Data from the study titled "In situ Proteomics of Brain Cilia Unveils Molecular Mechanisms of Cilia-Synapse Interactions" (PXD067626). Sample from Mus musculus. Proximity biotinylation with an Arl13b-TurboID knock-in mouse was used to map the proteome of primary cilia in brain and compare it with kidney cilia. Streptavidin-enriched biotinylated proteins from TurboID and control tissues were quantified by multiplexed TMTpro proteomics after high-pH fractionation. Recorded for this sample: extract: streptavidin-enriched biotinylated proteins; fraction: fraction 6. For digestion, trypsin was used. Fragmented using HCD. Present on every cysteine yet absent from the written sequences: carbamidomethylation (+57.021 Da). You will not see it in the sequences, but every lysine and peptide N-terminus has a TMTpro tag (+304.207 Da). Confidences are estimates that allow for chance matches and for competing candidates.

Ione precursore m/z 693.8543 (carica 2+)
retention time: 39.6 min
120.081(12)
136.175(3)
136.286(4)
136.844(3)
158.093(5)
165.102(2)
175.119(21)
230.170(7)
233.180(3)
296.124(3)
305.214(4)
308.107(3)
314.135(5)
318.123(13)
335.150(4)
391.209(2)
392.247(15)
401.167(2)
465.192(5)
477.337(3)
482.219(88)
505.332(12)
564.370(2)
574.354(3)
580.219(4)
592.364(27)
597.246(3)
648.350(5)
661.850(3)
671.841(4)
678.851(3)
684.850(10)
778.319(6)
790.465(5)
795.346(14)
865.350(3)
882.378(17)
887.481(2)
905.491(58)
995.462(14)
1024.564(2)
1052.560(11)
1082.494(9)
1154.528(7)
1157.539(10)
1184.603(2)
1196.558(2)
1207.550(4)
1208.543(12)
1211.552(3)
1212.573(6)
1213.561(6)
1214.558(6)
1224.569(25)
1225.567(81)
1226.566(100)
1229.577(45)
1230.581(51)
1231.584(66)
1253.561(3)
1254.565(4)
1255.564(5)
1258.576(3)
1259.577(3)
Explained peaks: 175.119: y1; 335.150: y2; 482.219: y3; 597.246: y4; 795.346: y6; 882.378: y7; 995.462: y8; 392.247: b1; 505.332: b2; 592.364: b3; 790.465: b5; 905.491: b6; 1052.560: b7; 158.093: y1-NH3; 318.123: y2-NH3; 465.192: y3-NH3; 580.219: y4-NH3; 778.319: y6-NH3; 865.350: y7-NH3; 574.354: b3-H2O; 887.481: b6-H2O; 477.337: a2; 564.370: a3; 1024.564: a7; 684.850: prec-H2O²⁺; 296.124: PTD-H2O internal; 308.107: FC internal; 314.135: PTD internal; 401.167: SPTD internal; 120.081: imm. F; 305.214: intact tag
Top candidate: SISPTDFCR
Match confidence: 0.99
Elemental formula: C53[13C]7H96N14[15N]2O19S; Calculated monoisotopic mass: 1385.6934 Da; Error: +0.5 ppm; Intensity explained: 43%; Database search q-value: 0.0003; Protein match: Mitochondrial Rho GTPase 1 (Rhot1, Q8BG51); Protein's organism: Mus musculus; Order not fixed by the main ion series: P4-T5